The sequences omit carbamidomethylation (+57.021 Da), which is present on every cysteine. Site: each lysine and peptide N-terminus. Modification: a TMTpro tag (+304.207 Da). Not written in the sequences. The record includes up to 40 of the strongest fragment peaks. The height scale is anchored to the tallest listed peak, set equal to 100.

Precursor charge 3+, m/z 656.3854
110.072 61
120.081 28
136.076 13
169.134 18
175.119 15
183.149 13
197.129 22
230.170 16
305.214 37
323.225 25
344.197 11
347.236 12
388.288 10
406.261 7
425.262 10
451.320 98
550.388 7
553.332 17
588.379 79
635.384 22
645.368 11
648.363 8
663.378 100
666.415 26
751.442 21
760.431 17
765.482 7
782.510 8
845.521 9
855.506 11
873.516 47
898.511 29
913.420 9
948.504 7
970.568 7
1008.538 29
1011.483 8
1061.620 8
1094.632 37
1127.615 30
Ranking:
  W[Oxidation]GVPIPVFYHK | 0.70
Neutral mass: 1966.134 Da
Interpreted peaks: 451.32 y1, 588.38 y2, 751.44 y3, 898.51 y4, 1094.63 y6, 663.38 b3, 760.43 b4, 873.52 b5, 970.57 b6, 645.37 b3-H2O, 855.51 b5-H2O, 635.38 a3, 845.52 a5, 169.13 internal VP-CO, 197.13 internal VP, 344.20 internal PVF, 110.07 Imm-H, 120.08 Imm-F, 136.08 Imm-Y, 305.21 whole tag

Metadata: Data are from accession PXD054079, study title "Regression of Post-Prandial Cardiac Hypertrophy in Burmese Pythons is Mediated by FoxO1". Source species: Python bivittatus. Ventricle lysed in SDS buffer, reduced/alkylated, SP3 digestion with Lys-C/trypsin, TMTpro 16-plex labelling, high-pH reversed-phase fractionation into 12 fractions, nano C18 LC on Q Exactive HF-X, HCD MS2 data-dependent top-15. Sample conditions: material: heart ventricle tissue; mixed: pooled feeding timepoints (TMT multiplex). The protein sample was treated with trypsin for digestion. MS/MS acquired on Q Exactive HF-X. Where isotope peaks gave a fragment's charge, it was converted to its singly charged m/z.